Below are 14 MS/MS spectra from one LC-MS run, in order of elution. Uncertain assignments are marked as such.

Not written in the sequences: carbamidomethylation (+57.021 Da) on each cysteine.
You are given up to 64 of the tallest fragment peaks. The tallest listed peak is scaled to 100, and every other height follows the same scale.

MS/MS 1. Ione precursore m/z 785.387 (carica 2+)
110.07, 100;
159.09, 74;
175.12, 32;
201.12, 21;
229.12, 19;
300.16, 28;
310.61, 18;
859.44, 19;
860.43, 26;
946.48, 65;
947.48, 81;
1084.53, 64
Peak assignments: 110.07 [imm H] | 159.09 [imm W] | 175.12 [y1] | 201.12 [a2] | 229.12 [b2] | 300.16 [b3] | 859.44 [y7] | 946.48 [y8] | 947.48 [y8 M+1]
Call: EVAWHSVYEVGHR isolated at M+1
Conf.: 90%
Could also be: -
Chemical formula: C71H101N21O20 | Backbone bonds with an ion: 5 of 12 | Stretches of unproven order: E1-V2, W4-H5, V7-H12

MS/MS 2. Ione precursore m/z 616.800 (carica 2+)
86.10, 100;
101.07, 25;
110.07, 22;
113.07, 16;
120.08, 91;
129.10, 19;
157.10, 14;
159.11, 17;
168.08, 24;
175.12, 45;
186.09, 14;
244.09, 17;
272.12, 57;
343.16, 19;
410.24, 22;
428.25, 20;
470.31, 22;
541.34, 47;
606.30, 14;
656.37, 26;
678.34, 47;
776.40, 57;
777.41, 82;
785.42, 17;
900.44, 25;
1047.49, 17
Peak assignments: 101.07 [a1] | 120.08 [imm F] | 168.08 [b2-H2O] | 175.12 [y1] | 186.09 [b2] | 470.31 [y4] | 541.34 [y5] | 656.37 [y6] | 785.42 [y7] | 900.44 [y8]
Call: QGFDEDAPVVR
Conf.: 99%
Could also be: -
Chemical formula: C53H81N15O19 | Backbone bonds with an ion: 7 of 10 | Stretches of unproven order: Q1-G2, P8-V10

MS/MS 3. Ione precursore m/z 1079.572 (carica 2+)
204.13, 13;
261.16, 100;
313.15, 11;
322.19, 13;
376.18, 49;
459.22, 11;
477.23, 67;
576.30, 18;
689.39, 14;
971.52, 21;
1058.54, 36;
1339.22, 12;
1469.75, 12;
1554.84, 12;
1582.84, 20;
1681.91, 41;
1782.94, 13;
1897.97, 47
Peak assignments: 204.13 [y2] | 261.16 [y3] | 313.15 [int PSQ] | 376.18 [y4] | 459.22 [y5-H2O] | 477.23 [y5] | 576.30 [y6] | 689.39 [y7] | 971.52 [b9] | 1058.54 [b10] | 1469.75 [b14] | 1554.84 [a15] | 1582.84 [b15] | 1681.91 [b16] | 1782.94 [b17] | 1897.97 [b18]
Call: TLRDSGLEVSPSQVIVTN[Deamidated]GGK
Conf.: 90%
Could also be: -
Chemical formula: C91H156N26O34 | Backbone bonds with an ion: 8 of 20 | Stretches of unproven order: T1-V9, P11-V14, G20-K21

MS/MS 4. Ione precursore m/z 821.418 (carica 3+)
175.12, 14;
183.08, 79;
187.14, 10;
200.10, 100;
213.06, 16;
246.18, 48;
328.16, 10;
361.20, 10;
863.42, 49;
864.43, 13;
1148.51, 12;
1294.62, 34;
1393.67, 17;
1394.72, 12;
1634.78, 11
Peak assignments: 183.08 [b2-NH3] | 200.10 [b2] | 246.18 [y2] | 328.16 [b3] | 361.20 [y3] | 863.42 [y7] | 1294.62 [y11] | 1393.67 [y12]
Call: AQQTANTILQVDSTKPQ[Deamidated]FEDVK
Conf.: 85%
Could also be: -
Chemical formula: C106H172N28O39 | Backbone bonds with an ion: 7 of 21 | Stretches of unproven order: A1-Q2, T4-Q10, D12-K15, P16-E19, V21-K22

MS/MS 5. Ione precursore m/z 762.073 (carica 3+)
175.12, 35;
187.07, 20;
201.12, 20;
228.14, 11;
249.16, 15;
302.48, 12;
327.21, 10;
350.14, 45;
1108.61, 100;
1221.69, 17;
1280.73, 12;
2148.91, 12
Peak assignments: 175.12 [y1] | 187.07 [b2] | 201.12 [int TV] | 228.14 [int VQ] | 350.14 [b3] | 1108.61 [y9] | 1221.69 [y10]
Call: GEYLGDTVQVIPHITDEIKR isolated at M+1
Conf.: 90%
Could also be: -
Chemical formula: C101H163N27O33 | Backbone bonds with an ion: 5 of 19 | Stretches of unproven order: G1-E2, L4-V10, P12-K19

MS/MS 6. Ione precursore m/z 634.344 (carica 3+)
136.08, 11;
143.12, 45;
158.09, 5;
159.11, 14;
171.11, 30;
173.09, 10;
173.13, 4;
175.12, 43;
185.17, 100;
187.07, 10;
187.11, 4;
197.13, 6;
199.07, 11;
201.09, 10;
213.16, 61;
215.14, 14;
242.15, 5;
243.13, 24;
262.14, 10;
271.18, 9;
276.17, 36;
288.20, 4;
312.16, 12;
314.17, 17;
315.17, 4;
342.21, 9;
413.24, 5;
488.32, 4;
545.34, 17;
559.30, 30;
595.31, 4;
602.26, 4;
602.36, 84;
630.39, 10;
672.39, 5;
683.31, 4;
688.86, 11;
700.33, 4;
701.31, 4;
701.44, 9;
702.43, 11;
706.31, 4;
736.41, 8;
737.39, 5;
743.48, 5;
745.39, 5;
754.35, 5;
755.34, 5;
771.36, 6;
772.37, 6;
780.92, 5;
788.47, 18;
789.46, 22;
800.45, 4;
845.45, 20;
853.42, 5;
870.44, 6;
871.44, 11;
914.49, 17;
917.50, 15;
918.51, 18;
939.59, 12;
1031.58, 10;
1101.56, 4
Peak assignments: 143.12 [a2] | 158.09 [y1-NH3] | 171.11 [b2] | 175.12 [y1] | 242.15 [int AAV] | 271.18 [y2-NH3] | 288.20 [y2] | 315.17 [int VGGT] | 413.24 [int AVLE] | 488.32 [y4] | 545.34 [y5] | 602.36 [y6] | 683.31 [b8-NH3] | 700.33 [b8] | 701.44 [y7] | 702.43 [y7 M+1] | 754.35 [b9-NH3] | 771.36 [b9] | 772.37 [b9 M+1] | 788.47 [y8] | 789.46 [y8 M+1] | 853.42 [b10-NH3] | 870.44 [b10] | 871.44 [b10 M+1] | 917.50 [y9] | 918.51 [y9 M+1]
Call: AVGNATDAAVLESVGGTVLR isolated at M+1
Conf.: 99%
Could also be: -
Chemical formula: C80H138N24O29 | Backbone bonds with an ion: 12 of 19 | Stretches of unproven order: A1-V2, G3-A8, T17-V18

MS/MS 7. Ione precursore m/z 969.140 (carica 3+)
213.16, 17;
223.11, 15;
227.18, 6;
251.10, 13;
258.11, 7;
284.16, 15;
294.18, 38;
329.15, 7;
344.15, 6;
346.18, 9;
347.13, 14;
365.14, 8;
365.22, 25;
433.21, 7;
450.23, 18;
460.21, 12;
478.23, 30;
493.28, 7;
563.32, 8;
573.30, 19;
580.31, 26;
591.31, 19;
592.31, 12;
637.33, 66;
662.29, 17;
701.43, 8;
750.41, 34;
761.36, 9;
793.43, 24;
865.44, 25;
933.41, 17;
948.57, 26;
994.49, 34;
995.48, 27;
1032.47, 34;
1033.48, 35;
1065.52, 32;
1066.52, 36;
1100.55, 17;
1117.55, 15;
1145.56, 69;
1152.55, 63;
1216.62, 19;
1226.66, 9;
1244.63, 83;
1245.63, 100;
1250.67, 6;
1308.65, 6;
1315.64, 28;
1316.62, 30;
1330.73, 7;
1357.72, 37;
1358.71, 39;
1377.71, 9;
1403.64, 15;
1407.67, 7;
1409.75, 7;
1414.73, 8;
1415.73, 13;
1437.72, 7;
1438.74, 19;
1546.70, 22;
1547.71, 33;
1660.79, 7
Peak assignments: 213.16 [int VL] | 223.11 [int SY-CO] | 251.10 [int SY] | 258.11 [b3] | 294.18 [y2] | 329.15 [b4] | 344.15 [int GSQA] | 365.22 [y3] | 493.28 [y4] | 580.31 [y5] | 637.33 [y6] | 662.29 [b7] | 750.41 [y7] | 865.44 [y8] | 933.41 [b9] | 994.49 [y9] | 1032.47 [b10] | 1033.48 [b10 M+1] | 1065.52 [y10] | 1066.52 [y10 M+1] | 1145.56 [b11] | 1152.55 [y11] | 1216.62 [a12] | 1244.63 [b12] | 1245.63 [b12 M+1] | 1315.64 [y12] | 1357.72 [b13] | 1358.71 [b13 M+1] | 1414.73 [b14] | 1415.73 [b14 M+1] | 1546.70 [y15] | 1547.71 [y15 M+1]
Call: GAEAFADRDVLVIGSSYSAEDIGSQAFK isolated at M+2
Conf.: 99%
Could also be: -
Chemical formula: C127H195N33O45 | Backbone bonds with an ion: 20 of 27 | Stretches of unproven order: G1-E3, F5-D7, R8-D9, F27-K28

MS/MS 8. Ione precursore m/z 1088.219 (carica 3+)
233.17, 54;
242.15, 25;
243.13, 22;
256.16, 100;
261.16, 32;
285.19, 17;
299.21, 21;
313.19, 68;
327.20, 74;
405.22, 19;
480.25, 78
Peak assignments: 233.17 [int IF-CO] | 242.15 [int AAV] | 256.16 [b3] | 261.16 [int IF] | 299.21 [a4] | 313.19 [int AAAV] | 327.20 [b4] | 405.22 [y3-H2O] | 480.25 [y4]
Call: IAAAVGDTGIDVLANNAGGIFGDRTPTVDGFEK isolated at M+1
Conf.: 50%
Could also be: -

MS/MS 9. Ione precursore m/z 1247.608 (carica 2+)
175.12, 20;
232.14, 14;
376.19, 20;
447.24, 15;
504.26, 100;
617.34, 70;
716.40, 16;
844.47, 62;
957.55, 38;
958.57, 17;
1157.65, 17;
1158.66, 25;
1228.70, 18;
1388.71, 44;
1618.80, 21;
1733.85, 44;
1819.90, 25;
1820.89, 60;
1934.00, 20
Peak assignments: 175.12 [y1] | 232.14 [y2] | 376.19 [y4] | 447.24 [y5] | 504.26 [y6] | 617.34 [y7] | 716.40 [y8] | 844.47 [y9] | 957.55 [y10] | 1157.65 [y12] | 1228.70 [y13] | 1388.71 [y14] | 1618.80 [y16] | 1733.85 [y17] | 1820.89 [y18] | 1934.00 [y19]
Call: ASVGDMLSN[Deamidated]TECASIIQVIGAGSGR
Conf.: 60%
Could also be: ASVGDMLSNTECASIIQVIGAGSGR isolated at M+1 (prob. 25%)
The extra dalton could be deamidation or an isotope peak.

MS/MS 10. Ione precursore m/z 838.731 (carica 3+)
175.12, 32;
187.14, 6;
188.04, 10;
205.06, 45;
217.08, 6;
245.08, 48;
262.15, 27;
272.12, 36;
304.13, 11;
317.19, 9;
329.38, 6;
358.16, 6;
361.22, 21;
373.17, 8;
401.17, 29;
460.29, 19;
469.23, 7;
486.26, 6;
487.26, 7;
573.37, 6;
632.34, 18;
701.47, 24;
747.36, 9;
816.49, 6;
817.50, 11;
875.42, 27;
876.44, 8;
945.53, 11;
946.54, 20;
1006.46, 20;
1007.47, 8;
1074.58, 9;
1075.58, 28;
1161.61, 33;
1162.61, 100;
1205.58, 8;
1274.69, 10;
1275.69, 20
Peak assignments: 175.12 [y1] | 205.06 [b2] | 304.13 [b3] | 317.19 [y3] | 632.34 [y6] | 747.36 [y7] | 875.42 [y9] | 1006.46 [y10]
Call: GM[Oxidation]VAFEGIDKLMAQMGADVTDAAR isolated at M+1
Conf.: 80%
Could also be: GM[Oxidation]VAFEGIDKLMAQ[Deamidated]MGADVTDAAR (prob. 10%)
The extra dalton could be deamidation or an isotope peak.

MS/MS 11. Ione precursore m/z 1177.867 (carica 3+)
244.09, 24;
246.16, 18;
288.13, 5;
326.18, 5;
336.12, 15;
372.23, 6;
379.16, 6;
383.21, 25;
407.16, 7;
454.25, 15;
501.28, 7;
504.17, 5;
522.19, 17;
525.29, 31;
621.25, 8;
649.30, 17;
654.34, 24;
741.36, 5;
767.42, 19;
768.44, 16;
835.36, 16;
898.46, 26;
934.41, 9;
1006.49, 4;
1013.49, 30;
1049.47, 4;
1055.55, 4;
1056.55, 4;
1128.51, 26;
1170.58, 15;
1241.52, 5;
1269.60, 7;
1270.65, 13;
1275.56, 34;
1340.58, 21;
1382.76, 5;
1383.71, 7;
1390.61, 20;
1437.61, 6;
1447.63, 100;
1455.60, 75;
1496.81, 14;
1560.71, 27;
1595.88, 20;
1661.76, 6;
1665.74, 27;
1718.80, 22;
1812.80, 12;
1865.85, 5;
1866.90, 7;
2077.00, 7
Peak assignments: 244.09 [b3] | 246.16 [y2] | 336.12 [int GYD] | 379.16 [a4] | 383.21 [y3] | 407.16 [b4] | 454.25 [y4] | 504.17 [b5-H2O] | 522.19 [b5] | 525.29 [y5] | 621.25 [b6] | 654.34 [y6] | 767.42 [y7] | 898.46 [y8] | 1013.49 [y9] | 1128.51 [y10] | 1241.52 [b11] | 1340.58 [b12] | 1390.61 [y12] | 1437.61 [b13-H2O] | 1447.63 [y13] | 1455.60 [b13] | 1560.71 [y14] | 1661.76 [y15] | 1665.74 [b15] | 1718.80 [y16] | 1812.80 [b16] | 1865.85 [y17]
Call: DAGYDVADYRDVDPLFGTLGDFDDMLEAAHAR isolated at M+1
Conf.: 99%
Could also be: -
Chemical formula: C154H224N40O54S | Backbone bonds with an ion: 22 of 31 | Stretches of unproven order: D1-G3, A7-D11, P14-L15, D21-F22, A31-R32

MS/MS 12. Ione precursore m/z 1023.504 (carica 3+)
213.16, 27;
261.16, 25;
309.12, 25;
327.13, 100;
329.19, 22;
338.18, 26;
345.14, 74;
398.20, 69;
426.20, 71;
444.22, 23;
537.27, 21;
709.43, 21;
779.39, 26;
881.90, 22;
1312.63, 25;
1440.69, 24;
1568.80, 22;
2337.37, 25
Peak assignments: 213.16 [int VL] | 261.16 [y3] | 327.13 [b3-H2O] | 345.14 [b3] | 426.20 [b4-H2O] | 444.22 [b4] | 537.27 [y5] | 779.39 [y7] | 1312.63 [y12] | 1440.69 [y13] | 1568.80 [y14]
Call: ETNVLDDATVAELEKQTDAFVLEFQ[Deamidated]GGK
Conf.: 90%
Could also be: -
Chemical formula: C134H210N32O50 | Backbone bonds with an ion: 8 of 27 | Stretches of unproven order: E1-N3, L5-E14, T17-V21, L22-E23, F24-Q25, G26-K28

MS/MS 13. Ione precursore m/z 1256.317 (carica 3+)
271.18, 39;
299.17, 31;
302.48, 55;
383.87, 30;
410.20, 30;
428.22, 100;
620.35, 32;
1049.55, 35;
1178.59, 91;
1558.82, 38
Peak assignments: 271.18 [a4] | 299.17 [b4] | 428.22 [b5] | 620.35 [y5] | 1049.55 [y10] | 1178.59 [y11]
Call: GAAVEVPSPSWLAQHPTLDIVYAALEGDSAVQAFVR isolated at M+2
Conf.: 60%
Could also be: -

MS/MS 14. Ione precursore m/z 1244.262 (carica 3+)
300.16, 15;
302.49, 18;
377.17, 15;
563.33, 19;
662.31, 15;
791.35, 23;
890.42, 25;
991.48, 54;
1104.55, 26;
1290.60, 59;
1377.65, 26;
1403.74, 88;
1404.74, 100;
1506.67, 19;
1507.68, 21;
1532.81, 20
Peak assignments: 300.16 [int GEL] | 377.17 [y3] | 662.31 [y6] | 791.35 [y7] | 890.42 [y8] | 991.48 [y9] | 1104.55 [y10] | 1290.60 [y12] | 1377.65 [y13] | 1506.67 [y14] | 1507.68 [y14 M+1]
Call: FADGELEQITVDHSVVQELIESGELTVEDAVSDR isolated at M+1
Conf.: 30%
Could also be: FADGELEQITVDHSVVQ[Deamidated]ELIESGELTVEDAVSDR (prob. 30%); FADGELEQ[Deamidated]ITVDHSVVQELIESGELTVEDAVSDR (prob. 30%)
The extra dalton could be deamidation or an isotope peak.

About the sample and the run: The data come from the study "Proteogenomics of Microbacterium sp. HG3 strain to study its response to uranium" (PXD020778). The origin of the sample is Microbacterium sp. Sample conditions: strain: HG3. The protease used was trypsin. The instrument in this experiment was Q Exactive HF.